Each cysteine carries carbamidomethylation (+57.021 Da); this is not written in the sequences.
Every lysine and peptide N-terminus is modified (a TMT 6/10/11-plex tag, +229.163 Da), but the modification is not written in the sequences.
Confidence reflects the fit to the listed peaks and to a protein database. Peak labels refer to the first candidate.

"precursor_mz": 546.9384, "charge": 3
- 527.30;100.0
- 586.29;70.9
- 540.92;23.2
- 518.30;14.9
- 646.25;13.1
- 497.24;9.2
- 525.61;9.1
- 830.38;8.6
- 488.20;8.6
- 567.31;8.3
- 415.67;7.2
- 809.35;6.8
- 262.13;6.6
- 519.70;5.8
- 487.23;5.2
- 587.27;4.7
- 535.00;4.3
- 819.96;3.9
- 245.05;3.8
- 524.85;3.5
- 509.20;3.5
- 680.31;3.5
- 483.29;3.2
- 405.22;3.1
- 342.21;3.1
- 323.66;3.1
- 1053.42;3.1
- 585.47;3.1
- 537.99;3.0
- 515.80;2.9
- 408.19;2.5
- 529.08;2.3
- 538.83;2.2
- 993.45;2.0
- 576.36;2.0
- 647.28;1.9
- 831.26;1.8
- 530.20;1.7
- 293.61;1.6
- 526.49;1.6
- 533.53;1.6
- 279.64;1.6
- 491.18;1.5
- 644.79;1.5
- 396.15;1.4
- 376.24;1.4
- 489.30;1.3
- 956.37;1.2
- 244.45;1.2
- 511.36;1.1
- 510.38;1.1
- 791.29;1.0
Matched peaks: 262.13 = y2; 323.66 = y6++; 405.22 = y7++; 487.23 = b2; 488.20 = y4; 489.30 = y4 isotope; 497.24 = b6++; 518.30 = y9-H2O++; 527.30 = y9++; 540.92 = p-H2O+++; 567.31 = b8-H2O++; 586.29 = b3; 587.27 = b3 isotope; 646.25 = y6; 647.28 = y6 isotope; 680.31 = b10-H2O++; 809.35 = y7; 830.38 = b5; 831.26 = b5 isotope; 956.37 = y8; 993.45 = b6; 1053.42 = y9
Match: QEVPM[Oxidation]YTGPESR
Conf.: 95%
PTMs: oxidation on M5; Calculated mass: 1637.7922 Da; Precursor error: +0.7 ppm; Cleavages seen: 7 of 11; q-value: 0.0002; Protein: Constitutive coactivator of peroxisome proliferator-activated receptor gamma (FAM120B, Q96EK7); Precursor neutral mass: 1637.793 Da; Order taken from the database: Q1-E2, T7-G8, P9-E10, S11-R12

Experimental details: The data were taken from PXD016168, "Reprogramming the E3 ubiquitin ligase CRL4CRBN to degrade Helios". Species sampled: Homo sapiens. Experimental condition: run type: fraction series; strain: Jurkat; material: cells; health: T-cell acute lymphoblastic leukemia cell line; time: 4 hours; tmt channels: vehicle (DMSO) x3, ALV1 1 µM, ALV2 1 µM; fraction: 1. Proteolytic enzyme: trypsin. Data were collected with CID fragmentation on Orbitrap Fusion Lumos. The fragment scans are low resolution (about ±0.5 m/z).